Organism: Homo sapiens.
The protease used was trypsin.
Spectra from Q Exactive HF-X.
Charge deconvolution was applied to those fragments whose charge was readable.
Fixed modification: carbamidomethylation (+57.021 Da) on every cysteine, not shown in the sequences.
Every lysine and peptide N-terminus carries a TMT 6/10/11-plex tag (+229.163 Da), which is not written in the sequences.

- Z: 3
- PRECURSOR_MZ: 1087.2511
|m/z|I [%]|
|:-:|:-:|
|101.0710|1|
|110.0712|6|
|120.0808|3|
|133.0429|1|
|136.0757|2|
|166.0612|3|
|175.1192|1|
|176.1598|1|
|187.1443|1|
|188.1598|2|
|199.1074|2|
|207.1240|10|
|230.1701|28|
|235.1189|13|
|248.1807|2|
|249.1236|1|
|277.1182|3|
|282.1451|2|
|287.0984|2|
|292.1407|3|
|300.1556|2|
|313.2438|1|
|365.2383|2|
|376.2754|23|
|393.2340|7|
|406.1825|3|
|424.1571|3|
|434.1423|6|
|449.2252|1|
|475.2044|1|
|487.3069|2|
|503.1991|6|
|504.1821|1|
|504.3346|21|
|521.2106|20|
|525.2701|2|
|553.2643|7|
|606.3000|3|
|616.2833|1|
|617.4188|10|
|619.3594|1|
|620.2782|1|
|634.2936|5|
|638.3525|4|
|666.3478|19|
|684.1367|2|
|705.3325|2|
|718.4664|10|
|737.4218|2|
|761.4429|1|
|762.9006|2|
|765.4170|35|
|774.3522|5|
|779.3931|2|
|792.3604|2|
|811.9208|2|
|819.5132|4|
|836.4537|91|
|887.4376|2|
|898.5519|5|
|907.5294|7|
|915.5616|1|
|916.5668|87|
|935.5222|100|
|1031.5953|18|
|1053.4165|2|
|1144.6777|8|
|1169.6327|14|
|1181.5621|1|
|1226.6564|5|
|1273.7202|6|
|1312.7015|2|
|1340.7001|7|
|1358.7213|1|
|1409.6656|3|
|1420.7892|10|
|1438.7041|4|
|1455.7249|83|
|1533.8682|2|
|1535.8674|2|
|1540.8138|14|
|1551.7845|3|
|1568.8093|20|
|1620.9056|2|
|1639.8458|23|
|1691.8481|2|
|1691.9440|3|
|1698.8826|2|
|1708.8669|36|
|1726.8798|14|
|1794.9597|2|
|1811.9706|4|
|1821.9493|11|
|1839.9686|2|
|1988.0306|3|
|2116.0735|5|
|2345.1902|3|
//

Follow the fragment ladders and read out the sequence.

Converting the precursor at m/z 1087.2511 (3+) to neutral mass gives 3258.731 Da.

y series | from C-terminus | start H2O + H+ (19.018):
y1 376.2754: +357.2576 = K(+229.16)
y2 504.3346: +128.0592 = Q
y3 617.4188: +113.0842 = L/I
y4 718.4664: +101.0476 = T
y5 819.5132: +101.0468 = T
y6 916.5668: +97.0536 = P
y7 1031.5953: +115.0285 = D
y8 1144.6777: +113.0824 = L/I
y9 1273.7202: +129.0425 = E
y10 1420.7892: +147.0690 = F
y11 1533.8682: +113.0790 = L/I
y12 1620.9056: +87.0374 = S
y13 1691.9440: +71.0384 = A
Step from the last y ion to MH+: 1567.79 = a gap that this step does not resolve

b ions, from the N-terminus, starting at a proton (1.007):
b1 393.2340: +392.2267 = Y with the terminal +229.16
b2 553.2643: +160.0303 = C(+57.02)
b3 666.3478: +113.0835 = L/I
b4 765.4170: +99.0692 = V
b5 836.4537: +71.0367 = A
b6 935.5222: +99.0685 = V
b8 1169.6327: +234.1105 = a mass that would fit A + Y, or F + S, or H + P
b9 1226.6564: +57.0237 = G
b10 1340.7001: +114.0437 = N
b11 1455.7249: +115.0248 = D
b12 1568.8093: +113.0844 = L/I
b13 1639.8458: +71.0365 = A
b14 1726.8798: +87.0340 = S
b15 1839.9686: +113.0888 = L/I
b17 2116.0735: +276.1049 = a mass that would fit E + F

These steps get as far as YCLVAV[gap 234.1105]GNDLASLFELDPTTLQK, leaving the gaps open. Mass does not tell L from I, so L stands for either.

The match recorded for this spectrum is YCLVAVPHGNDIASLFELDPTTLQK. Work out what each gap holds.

The gap of 234.1105 is PH, calculated 234.112.
Whole peptide: calculated 3258.736 Da, measured 3258.731.

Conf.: 0.99
Fragment assignments:
| m/z | ion |
|---|---|
| 101.0710 | Q immonium |
| 110.0712 | H immonium |
| 120.0808 | F immonium |
| 133.0429 | C(cam) immonium |
| 136.0757 | Y immonium |
| 199.1074 | int PT |
| 207.1240 | int PH-CO |
| 230.1701 | cleaved tag |
| 235.1189 | int PH |
| 249.1236 | int FE-CO |
| 277.1182 | int FE |
| 287.0984 | int GND |
| 292.1407 | int PHG |
| 300.1556 | int DIA |
| 365.2383 | a1 |
| 376.2754 | y1 |
| 393.2340 | b1 |
| 406.1825 | int PHGN |
| 424.1571 | int HGND |
| 487.3069 | y2-NH3 |
| 504.3346 | y2 |
| 521.2106 | int PHGND |
| 525.2701 | a2 |
| 553.2643 | b2 |
| 617.4188 | y3 |
| 634.2936 | int PHGNDI |
| 638.3525 | a3 |
| 666.3478 | b3 |
| 718.4664 | y4 |
| 737.4218 | a4 |
| 765.4170 | b4 |
| 811.9208 | b13-NH3²⁺ |
| 819.5132 | y5 |
| 836.4537 | b5 |
| 898.5519 | y6-H2O |
| 907.5294 | a6 |
| 916.5668 | y6 |
| 935.5222 | b6 |
| 1031.5953 | y7 |
| 1144.6777 | y8 |
| 1169.6327 | b8 |
| 1226.6564 | b9 |
| 1273.7202 | y9 |
| 1312.7015 | a10 |
| 1340.7001 | b10 |
| 1420.7892 | y10 |
| 1438.7041 | b11-NH3 |
| 1455.7249 | b11 |
| 1533.8682 | y11 |
| 1540.8138 | a12 |
| 1551.7845 | b12-NH3 |
| 1568.8093 | b12 |
| 1620.9056 | y12 |
| 1639.8458 | b13 |
| 1691.9440 | y13 |
| 1698.8826 | a14 |
| 1708.8669 | b14-H2O |
| 1726.8798 | b14 |
| 1811.9706 | a15 |
| 1821.9493 | b15-H2O |
| 1839.9686 | b15 |
| 2116.0735 | b17 |